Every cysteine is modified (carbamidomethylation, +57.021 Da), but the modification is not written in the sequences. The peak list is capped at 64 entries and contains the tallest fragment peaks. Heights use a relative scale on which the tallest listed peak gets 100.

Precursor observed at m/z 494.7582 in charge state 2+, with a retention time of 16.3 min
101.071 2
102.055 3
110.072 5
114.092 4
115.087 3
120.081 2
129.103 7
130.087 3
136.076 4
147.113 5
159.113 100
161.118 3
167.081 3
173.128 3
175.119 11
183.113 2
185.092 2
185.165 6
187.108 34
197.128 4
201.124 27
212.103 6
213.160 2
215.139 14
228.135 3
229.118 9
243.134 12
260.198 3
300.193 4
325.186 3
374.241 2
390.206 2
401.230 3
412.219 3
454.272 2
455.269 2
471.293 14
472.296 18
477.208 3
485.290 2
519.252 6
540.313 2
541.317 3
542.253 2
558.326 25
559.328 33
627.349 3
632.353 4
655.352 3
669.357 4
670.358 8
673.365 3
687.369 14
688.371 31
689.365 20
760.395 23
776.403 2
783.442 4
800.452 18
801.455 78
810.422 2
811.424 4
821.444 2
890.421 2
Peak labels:
102.055	immonium E
175.119	y(1)+
201.124	a(2)+
229.118	b(2)+
390.206	y(3)+
519.252	y(4)+
689.365	y(6)+
760.395	y(7)+
Top candidate: DIAGLETNR
Confidence: 98%
PTMs: none | Molecular formula: C40H69N13O16 | Calculated mass: 987.4985 Da | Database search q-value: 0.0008 | From protein: NADH dehydrogenase (VC_1890, Q9KQV8) | Protein positions: 284-292
Likely interfering peptide: SVLESPNLK (2+), giving y(1)+ 147.113, b(2)+ 187.108, y(2)+ 260.198, b(3)+ 300.193, y(3)+ 374.241, y(4)+ 471.293, y(5)+ 558.326, y(6)+ 687.369, y(7)+ 800.452

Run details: Sample origin: Vibrio cholerae O1 biovar El Tor str. N16961. Recorded for this sample: strain: N16961; material: membrane fraction; fraction: gel band 10. The digestion used trypsin. The instrument used was Orbitrap Fusion Lumos.